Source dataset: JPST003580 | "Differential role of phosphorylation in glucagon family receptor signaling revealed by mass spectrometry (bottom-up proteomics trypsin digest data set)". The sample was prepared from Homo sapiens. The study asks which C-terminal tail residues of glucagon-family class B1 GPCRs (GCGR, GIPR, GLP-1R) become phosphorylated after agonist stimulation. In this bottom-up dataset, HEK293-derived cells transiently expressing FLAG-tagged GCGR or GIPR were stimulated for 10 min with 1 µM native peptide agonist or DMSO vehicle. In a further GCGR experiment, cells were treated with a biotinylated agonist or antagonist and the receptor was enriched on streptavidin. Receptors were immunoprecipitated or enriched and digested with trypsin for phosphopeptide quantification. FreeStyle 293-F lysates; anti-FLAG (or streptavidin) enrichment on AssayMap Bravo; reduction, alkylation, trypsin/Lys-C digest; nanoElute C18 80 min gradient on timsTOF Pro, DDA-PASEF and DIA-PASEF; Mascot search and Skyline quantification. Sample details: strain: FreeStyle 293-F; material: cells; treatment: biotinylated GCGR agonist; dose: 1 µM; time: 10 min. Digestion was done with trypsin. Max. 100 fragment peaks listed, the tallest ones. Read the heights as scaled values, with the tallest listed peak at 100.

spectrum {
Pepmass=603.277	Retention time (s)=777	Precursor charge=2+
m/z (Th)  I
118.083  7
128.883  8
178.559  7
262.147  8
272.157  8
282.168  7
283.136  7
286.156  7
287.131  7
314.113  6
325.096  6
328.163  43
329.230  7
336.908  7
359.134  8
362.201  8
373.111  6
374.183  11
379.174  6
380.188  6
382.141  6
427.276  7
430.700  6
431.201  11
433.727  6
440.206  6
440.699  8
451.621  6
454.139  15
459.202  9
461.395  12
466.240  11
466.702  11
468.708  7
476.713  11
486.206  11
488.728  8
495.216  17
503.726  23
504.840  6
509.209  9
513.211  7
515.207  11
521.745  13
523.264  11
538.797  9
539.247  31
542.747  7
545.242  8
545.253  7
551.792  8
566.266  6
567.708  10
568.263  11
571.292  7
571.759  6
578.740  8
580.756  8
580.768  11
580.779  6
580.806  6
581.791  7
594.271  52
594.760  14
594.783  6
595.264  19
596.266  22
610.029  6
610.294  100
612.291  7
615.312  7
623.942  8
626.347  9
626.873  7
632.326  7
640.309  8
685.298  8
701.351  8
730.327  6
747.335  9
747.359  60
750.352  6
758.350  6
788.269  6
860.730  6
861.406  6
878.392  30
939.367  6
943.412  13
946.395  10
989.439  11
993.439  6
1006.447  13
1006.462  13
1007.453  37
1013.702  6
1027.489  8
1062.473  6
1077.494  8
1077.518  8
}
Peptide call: [Carbamidomethyl]-AAQMHSGYQR
P(correct): 0.90
Modifications: carbamidomethylation on the N-terminus
Calculated monoisotopic mass: 1204.5407 Da
Share of listed intensity explained: 45%
Source protein: RNA-binding protein 14 (RBM14, Q96PK6)
Position in protein: 658-667
Species: Homo sapiens
Fragment matches:
mz,ion
466.240,y3
523.264,y4
610.294,y5
747.359,y6
374.183,y6++
878.392,y7
1006.447,y8
503.726,y8++
1077.494,y9
539.247,y9++
328.163,b3
459.202,b4
596.266,b5
286.156,y2-NH3
730.327,y6-NH3
430.700,y7-H2O++
989.439,y8-NH3
495.216,y8-NH3++
568.263,a5
594.271,prec-H2O++
594.760,prec-NH3++
595.264,prec-NH3++ iso1